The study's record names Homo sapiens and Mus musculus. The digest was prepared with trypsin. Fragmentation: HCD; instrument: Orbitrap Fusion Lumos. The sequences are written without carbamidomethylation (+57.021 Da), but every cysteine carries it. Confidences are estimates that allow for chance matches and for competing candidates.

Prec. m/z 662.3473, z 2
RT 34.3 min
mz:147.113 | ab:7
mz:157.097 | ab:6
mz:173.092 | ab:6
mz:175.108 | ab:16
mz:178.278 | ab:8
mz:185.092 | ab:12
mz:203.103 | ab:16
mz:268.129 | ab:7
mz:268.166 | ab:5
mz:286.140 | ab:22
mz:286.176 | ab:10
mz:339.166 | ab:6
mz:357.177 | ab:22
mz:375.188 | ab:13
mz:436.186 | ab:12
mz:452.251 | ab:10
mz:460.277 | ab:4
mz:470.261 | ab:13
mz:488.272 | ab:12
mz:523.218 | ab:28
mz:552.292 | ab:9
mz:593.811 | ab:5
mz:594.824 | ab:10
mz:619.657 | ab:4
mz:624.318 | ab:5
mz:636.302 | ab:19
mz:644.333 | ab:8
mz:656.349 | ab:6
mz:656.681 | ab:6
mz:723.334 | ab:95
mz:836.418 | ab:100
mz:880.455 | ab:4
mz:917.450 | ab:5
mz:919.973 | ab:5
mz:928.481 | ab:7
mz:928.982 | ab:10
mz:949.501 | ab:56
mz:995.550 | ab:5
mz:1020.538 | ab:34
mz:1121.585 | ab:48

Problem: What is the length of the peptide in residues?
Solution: Length: 12 residues.

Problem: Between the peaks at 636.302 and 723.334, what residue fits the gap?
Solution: The two peaks differ by 87.032; this matches serine (S), residue mass 87.032.

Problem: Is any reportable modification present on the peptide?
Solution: Modifications to report: none.

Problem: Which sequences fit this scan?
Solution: TTTALISLSCEK
Probability correct: 99%
Other contenders: none close

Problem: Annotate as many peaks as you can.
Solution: [(147.113, "y1"), (173.092, "internal TA"), (175.108, "a2"), (185.092, "b2-H2O"), (203.103, "b2"), (268.166, "internal TAL-H2O"), (286.140, "b3-H2O"), (286.176, "internal TAL"), (357.177, "b4-H2O"), (375.188, "b4"), (436.186, "y3"), (460.277, "a5"), (470.261, "b5-H2O"), (488.272, "b5"), (523.218, "y4"), (552.292, "y10-H2O++"), (636.302, "y5"), (723.334, "y6"), (836.418, "y7"), (949.501, "y8"), (1020.538, "y9"), (1121.585, "y10")]